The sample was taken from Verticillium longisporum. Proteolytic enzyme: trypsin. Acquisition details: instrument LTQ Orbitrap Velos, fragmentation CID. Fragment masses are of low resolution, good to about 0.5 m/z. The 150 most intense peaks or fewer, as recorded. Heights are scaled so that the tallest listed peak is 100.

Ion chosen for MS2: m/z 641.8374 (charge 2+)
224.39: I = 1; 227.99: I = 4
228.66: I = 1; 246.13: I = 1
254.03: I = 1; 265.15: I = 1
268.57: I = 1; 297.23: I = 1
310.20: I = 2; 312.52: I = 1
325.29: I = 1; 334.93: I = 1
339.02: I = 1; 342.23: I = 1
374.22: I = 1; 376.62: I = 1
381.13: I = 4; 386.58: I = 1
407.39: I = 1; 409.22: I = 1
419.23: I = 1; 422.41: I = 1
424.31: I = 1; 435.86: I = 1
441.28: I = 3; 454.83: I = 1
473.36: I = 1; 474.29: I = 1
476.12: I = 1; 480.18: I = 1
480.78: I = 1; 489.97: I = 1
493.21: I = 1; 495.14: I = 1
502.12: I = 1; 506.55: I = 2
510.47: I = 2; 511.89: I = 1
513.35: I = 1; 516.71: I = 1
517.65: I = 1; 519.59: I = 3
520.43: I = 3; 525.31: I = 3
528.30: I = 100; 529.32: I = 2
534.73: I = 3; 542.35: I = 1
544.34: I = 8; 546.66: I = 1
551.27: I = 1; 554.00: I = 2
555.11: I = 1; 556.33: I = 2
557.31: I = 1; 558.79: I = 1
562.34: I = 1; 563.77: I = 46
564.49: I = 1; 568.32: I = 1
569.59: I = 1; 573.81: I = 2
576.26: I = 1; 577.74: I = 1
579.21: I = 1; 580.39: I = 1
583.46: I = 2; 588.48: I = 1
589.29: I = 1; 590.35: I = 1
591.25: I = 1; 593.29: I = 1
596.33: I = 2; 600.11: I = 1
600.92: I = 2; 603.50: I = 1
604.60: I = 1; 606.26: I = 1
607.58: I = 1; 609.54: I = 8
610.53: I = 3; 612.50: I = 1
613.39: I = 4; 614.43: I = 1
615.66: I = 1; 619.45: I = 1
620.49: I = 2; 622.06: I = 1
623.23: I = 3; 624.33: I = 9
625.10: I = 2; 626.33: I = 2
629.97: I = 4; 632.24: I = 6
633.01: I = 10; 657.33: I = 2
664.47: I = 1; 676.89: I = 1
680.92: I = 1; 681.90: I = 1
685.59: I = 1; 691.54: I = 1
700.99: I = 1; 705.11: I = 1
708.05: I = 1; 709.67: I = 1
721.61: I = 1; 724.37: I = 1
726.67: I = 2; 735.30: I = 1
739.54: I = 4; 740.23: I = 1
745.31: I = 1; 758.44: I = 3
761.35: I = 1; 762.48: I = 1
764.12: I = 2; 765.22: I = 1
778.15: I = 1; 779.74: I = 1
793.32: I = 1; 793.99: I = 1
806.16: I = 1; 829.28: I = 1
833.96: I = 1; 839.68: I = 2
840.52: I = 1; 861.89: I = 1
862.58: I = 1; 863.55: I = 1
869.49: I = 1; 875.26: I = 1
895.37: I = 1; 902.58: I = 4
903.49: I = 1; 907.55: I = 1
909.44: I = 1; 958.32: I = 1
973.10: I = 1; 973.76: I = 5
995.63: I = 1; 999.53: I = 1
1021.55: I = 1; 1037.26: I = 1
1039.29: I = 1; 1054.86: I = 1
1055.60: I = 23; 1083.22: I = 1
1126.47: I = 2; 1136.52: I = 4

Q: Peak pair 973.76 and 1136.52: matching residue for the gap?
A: Peak-to-peak difference 162.76; matches tyrosine (Y), residue mass 163.06.

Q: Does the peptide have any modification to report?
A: No.

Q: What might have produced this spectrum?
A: GVAPEATLYAYK, very high

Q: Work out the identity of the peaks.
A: [(227.99, "b3"), (310.20, "y2"), (381.13, "y3"), (525.31, "b6"), (528.30, "y9 2+"), (544.34, "y4"), (563.77, "y10 2+"), (613.39, "y11 2+"), (633.01, "precursor-H2O 2+"), (739.54, "b8"), (758.44, "y6"), (902.58, "b9"), (903.49, "b9 M+1"), (973.76, "b10"), (1055.60, "y9"), (1126.47, "y10"), (1136.52, "b11")]

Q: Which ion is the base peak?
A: That's y9 2+ at m/z 528.30, in other words the last 9 residues (PEATLYAYK), charge 2+.

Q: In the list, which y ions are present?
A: y2, y3, y4, y6, y9, y10 and y11.